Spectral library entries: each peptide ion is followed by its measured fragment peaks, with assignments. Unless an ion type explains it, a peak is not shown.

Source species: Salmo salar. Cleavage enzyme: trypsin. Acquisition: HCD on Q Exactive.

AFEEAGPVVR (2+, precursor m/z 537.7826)
120.081=78 [immonium F]
175.119=18 [y1]
191.118=100 [a2]
219.113=48 [b2]
241.081=7 [internal-EE-H2O]
249.124=9 [internal-FE-CO]
259.091=8 [internal-EE]
274.188=10 [y2]
277.118=9 [internal-FE]
348.154=7 [b3]
470.307=18 [y4]
527.329=44 [y5]
598.366=44 [y6]
727.408=35 [y7]
856.450=36 [y8]
How sure: almost certain

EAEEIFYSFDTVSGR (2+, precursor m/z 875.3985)
102.055=46 [a1]
120.081=46 [immonium F]
136.076=63 [immonium Y]
173.092=41 [a2]
175.120=23 [y1]
183.076=45 [b2-H2O]
201.087=53 [b2]
241.082=60 [internal-EE-H2O]
259.093=93 [internal-EE]
312.118=43 [b3-H2O]
319.173=27 [y3]
330.130=44 [b3]
372.179=15 [internal-EEI]
441.162=40 [b4-H2O]
459.173=44 [b4]
519.290=60 [y5]
634.318=22 [y6]
781.384=29 [y7]
868.416=79 [y8]
1031.480=83 [y9]
1178.551=100 [y10]
1291.628=19 [y11]
How sure: almost certain

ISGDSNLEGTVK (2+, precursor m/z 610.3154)
130.086=18 [y1-NH3]
147.113=30 [y1]
173.128=100 [a2]
183.113=31 [b2-H2O]
201.123=66 [b2]
240.133=13 [b3-H2O]
260.088=20 [internal-SGD]
386.240=15 [y4-H2O]
404.250=40 [y4]
533.289=36 [y5]
646.377=24 [y6]
1019.503=54 [y10]
1106.532=61 [y11]
How sure: highly likely

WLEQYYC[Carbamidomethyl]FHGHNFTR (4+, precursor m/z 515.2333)
102.055=6 [immonium E]
110.072=19 [immonium H]
120.081=10 [immonium F]
133.043=10 [immonium C(cam)]
136.076=100 [immonium Y]
159.092=43 [immonium W]
175.119=9 [y1]
195.090=6 [internal-HG]
240.098=9 [internal-EQ-H2O]
258.108=5 [internal-EQ]
272.176=24 [a2]
285.134=5 [internal-FH]
300.172=5 [b2]
366.183=5 [y6 2+]
423.235=5 [y3]
434.712=19 [y7 2+]
508.245=10 [y8 2+]
537.278=10 [y4]
540.243=6 [b4-NH3]
579.751=7 [y9-NH3 2+]
588.262=20 [y9 2+]
669.793=16 [y10 2+]
674.338=9 [y5]
731.357=26 [y6]
751.323=7 [y11 2+]
868.415=12 [y7]
How sure: almost certain

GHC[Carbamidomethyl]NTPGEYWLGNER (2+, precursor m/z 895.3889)
110.071=18 [immonium H]
167.093=26 [a2]
175.119=9 [y1]
195.087=100 [b2]
275.081=10 [internal-C[Carbamidomethyl]N]
298.097=4 [internal-HC[Carbamidomethyl]]
337.106=6 [b3-H2O]
355.118=26 [b3]
358.120=8 [internal-C[Carbamidomethyl]NT-H2O]
376.129=7 [internal-C[Carbamidomethyl]NT]
469.163=7 [b4]
475.224=17 [y4]
552.199=12 [b5-H2O]
570.209=16 [b5]
588.310=9 [y5]
774.386=7 [y6]
886.873=7 [precursor-NH3 2+]
937.442=12 [y7]
1123.511=6 [y9]
1220.569=45 [y10]
1321.609=8 [y11]
1435.666=10 [y12]
1595.690=12 [y13]
How sure: almost certain

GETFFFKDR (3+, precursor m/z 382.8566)
102.055=12 [immonium E]
120.081=100 [immonium F]
159.076=27 [a2]
175.119=21 [y1]
187.071=11 [b2]
221.129=43 [internal-TF-CO]
249.123=10 [internal-TF]
283.159=6 [y4 2+]
290.146=7 [y2]
356.692=16 [y5 2+]
418.241=15 [y3]
430.227=7 [y6 2+]
565.309=22 [y4]
712.378=25 [y5]
How sure: almost certain